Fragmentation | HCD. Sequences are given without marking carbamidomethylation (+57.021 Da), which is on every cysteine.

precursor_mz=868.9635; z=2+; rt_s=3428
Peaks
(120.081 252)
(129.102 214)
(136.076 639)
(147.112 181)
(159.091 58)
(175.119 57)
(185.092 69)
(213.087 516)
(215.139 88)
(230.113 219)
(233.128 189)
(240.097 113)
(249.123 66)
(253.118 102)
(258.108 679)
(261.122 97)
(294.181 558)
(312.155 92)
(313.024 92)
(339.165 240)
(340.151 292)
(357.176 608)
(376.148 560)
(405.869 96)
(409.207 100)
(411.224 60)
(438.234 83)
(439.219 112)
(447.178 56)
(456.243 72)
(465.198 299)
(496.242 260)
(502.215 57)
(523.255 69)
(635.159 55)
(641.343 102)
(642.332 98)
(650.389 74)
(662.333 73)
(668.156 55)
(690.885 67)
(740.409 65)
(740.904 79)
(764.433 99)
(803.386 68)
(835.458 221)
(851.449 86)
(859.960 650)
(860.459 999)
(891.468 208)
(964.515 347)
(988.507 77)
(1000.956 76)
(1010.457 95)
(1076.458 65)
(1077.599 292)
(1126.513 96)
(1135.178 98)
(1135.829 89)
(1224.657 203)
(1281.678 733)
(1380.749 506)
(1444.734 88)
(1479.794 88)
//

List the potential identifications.
  QEVVGFLEANKIDFK (very strong)

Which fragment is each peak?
{"147.112": "y1 +K", "294.181": "y2 +F", "409.207": "y3 +D", "650.389": "y5 +KI", "764.433": "y6 +N", "835.458": "y7 +A", "964.515": "y8 +E", "1077.599": "y9 +L", "1224.657": "y10 +F", "1281.678": "y11 +G", "641.343": "y11^2", "1380.749": "y12 +V", "690.885": "y12^2", "740.409": "y13^2 +V", "258.108": "b2 +QE", "357.176": "b3 +V", "456.243": "b4 +V", "129.102": "y1-H2O", "240.097": "b2-H2O", "339.165": "b3-H2O", "340.151": "b3-NH3", "438.234": "b4-H2O", "439.219": "b4-NH3", "496.242": "b5-NH3", "642.332": "b6-H2O", "230.113": "a2", "859.960": "parent-H2O^2", "860.459": "parent-NH3^2", "120.081": "imm. F", "740.904": "y13^2 isotope"}

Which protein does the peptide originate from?
SH3 domain-binding glutamic acid-rich protein (SH3BGR, P55822), residues 84 to 98.

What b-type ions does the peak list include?
b2, b3 and b4.

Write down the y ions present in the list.
y1, y2, y3, y5, y6, y7, y8, y9, y10, y11, y12 and y13.